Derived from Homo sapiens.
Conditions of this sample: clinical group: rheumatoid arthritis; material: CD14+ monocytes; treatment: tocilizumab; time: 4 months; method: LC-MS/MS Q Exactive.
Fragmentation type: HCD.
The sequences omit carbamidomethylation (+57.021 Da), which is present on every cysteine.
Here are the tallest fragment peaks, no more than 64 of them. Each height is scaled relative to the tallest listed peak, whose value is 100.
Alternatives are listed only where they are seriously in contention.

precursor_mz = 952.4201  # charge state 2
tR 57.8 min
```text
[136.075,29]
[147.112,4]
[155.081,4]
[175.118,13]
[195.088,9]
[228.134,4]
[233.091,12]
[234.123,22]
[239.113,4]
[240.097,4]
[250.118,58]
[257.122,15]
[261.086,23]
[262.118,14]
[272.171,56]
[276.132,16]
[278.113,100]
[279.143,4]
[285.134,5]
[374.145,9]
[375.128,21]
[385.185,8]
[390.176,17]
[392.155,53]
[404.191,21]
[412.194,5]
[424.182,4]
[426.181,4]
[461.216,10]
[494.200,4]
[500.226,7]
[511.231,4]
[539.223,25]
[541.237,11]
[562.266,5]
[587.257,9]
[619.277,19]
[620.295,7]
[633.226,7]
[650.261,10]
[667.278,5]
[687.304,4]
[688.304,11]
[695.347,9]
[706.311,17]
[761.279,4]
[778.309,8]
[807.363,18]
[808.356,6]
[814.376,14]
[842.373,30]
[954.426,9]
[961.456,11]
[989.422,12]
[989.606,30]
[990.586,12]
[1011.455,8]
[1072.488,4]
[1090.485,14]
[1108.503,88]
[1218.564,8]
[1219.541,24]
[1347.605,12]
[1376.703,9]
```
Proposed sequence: NYNFQQPGFTSGTGHFT via the M+1 peak 90%
Molecular formula: C86H115N23O27; From protein: Golgi-associated plant pathogenesis-related protein 1 (GLIPR2, Q9H4G4); Protein positions: 89-105; Taxon: Homo sapiens; Residues whose order the peaks leave open: N1-Y2, H15-T17
Peaks accounted for:
278.113,b2
1108.503,y11
250.118,a2
392.155,b3
136.075,imm Y
539.223,b4
1219.541,y12-NH3
261.086,b2-NH3
234.123,internal-NF-CO
404.191,y3
375.128,b3-NH3
619.277,y6
807.363,y8
390.176,internal-NFQ
706.311,y7
276.132,internal-FQ
257.122,internal-QQ
262.118,internal-NF
1090.485,y11-H2O
1347.605,y13-NH3
688.304,y7-H2O
650.261,b5-NH3
461.216,y4
954.426,y9
195.088,internal-GH
374.145,b3-H2O
1011.455,y10
1218.564,y12-H2O
778.309,b6-NH3
562.266,y5
285.134,internal-HF
667.278,b5
511.231,a4
155.081,internal-PG